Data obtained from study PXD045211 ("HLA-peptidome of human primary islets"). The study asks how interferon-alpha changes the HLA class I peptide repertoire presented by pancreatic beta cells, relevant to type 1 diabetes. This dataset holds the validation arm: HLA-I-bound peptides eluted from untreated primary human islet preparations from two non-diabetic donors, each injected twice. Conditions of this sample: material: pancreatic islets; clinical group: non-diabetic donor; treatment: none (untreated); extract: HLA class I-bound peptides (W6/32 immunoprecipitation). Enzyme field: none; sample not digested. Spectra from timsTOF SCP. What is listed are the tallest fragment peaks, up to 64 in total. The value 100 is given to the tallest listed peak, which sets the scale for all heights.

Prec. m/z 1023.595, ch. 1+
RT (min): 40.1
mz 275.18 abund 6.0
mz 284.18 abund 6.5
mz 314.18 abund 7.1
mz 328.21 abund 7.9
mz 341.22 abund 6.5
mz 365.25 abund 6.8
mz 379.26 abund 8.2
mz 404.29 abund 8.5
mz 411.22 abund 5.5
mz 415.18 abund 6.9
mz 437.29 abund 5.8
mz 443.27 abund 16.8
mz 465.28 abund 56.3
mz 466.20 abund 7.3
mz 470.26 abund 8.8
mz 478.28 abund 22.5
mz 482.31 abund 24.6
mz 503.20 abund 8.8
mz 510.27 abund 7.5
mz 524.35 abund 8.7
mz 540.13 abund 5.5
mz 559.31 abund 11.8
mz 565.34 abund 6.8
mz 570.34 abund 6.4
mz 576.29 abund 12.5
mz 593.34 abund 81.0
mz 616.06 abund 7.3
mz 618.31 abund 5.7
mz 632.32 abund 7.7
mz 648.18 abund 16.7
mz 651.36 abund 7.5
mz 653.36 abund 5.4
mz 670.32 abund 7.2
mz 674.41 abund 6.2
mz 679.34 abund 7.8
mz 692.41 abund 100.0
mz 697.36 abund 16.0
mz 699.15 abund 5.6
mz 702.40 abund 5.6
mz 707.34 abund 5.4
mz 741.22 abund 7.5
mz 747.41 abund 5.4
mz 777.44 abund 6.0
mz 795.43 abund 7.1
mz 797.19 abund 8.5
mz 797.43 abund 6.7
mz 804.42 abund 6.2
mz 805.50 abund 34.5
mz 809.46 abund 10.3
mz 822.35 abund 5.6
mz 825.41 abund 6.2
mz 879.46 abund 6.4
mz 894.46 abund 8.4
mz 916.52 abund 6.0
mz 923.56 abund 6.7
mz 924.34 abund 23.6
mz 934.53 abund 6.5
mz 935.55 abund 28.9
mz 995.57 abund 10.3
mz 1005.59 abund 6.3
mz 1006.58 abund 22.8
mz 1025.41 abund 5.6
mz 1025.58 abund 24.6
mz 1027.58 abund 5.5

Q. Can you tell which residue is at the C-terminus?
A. A, that is, alanine.

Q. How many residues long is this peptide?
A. It contains 9 residues.

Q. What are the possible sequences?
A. TLIHQVLEA [0.99]

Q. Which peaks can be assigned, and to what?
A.
314.18: y3-H2O
341.22: int QVL
437.29: a4
465.28: b4
470.26: int QVLE
478.28: int IHQV
559.31: y5
593.34: b5
674.41: b6-H2O
679.34: y6-NH3
692.41: b6
805.50: b7
809.46: y7
916.52: b8-H2O
934.53: b8
1005.59: precursor-H2O

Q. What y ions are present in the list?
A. y5 and y7.

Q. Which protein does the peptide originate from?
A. COP9 signalosome complex subunit 7a (COPS7A, Q9UBW8), residues 29 to 37.